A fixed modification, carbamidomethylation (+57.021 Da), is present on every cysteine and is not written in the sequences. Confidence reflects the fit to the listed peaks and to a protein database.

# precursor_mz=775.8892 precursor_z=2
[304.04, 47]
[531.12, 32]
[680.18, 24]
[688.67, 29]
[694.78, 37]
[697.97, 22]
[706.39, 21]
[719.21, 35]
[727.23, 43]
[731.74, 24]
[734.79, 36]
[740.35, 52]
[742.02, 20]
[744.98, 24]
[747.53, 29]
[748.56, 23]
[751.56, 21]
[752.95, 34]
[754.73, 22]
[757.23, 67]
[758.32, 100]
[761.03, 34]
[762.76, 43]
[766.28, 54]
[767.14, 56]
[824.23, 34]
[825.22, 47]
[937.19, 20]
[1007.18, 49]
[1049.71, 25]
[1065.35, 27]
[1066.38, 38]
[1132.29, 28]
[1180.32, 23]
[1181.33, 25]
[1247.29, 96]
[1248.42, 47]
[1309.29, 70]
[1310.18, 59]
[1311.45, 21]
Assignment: LKEDQLEYLDER, probability 0.99
Molecular formula: C67H107N17O25 | Monoisotopic mass: 1549.7624 Da | Mass error: +0.9 ppm | Explained intensity: 36% | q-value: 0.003 | Neutral mass: 1549.764 Da
Assignments:
[304.04, 47] (y2)
[531.12, 32] (n/a)
[680.18, 24] (n/a)
[688.67, 29] (b11++)
[694.78, 37] (n/a)
[697.97, 22] (n/a)
[706.39, 21] (n/a)
[719.21, 35] (y11++)
[727.23, 43] (b6)
[731.74, 24] (n/a)
[734.79, 36] (n/a)
[740.35, 52] (n/a)
[742.02, 20] (n/a)
[744.98, 24] (n/a)
[747.53, 29] (n/a)
[748.56, 23] (n/a)
[751.56, 21] (n/a)
[752.95, 34] (n/a)
[754.73, 22] (n/a)
[757.23, 67] (n/a)
[758.32, 100] (n/a)
[761.03, 34] (n/a)
[762.76, 43] (n/a)
[766.28, 54] (n/a)
[767.14, 56] (n/a)
[824.23, 34] (y6)
[825.22, 47] (n/a)
[937.19, 20] (y7)
[1007.18, 49] (n/a)
[1049.71, 25] (n/a)
[1065.35, 27] (y8)
[1066.38, 38] (n/a)
[1132.29, 28] (b9)
[1180.32, 23] (y9)
[1181.33, 25] (n/a)
[1247.29, 96] (b10)
[1248.42, 47] (b10 M+1)
[1309.29, 70] (y10)
[1310.18, 59] (y10 M+1)
[1311.45, 21] (n/a)

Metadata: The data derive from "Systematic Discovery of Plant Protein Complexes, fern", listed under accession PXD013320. The material is from Ceratopteris richardii. The sample: run type: fraction series; material: frond extract; extract: native extract, size exclusion chromatography. Proteins were subjected to digestion with trypsin. Acquired on Orbitrap Fusion. Expect fragment mass errors of up to 0.5 m/z.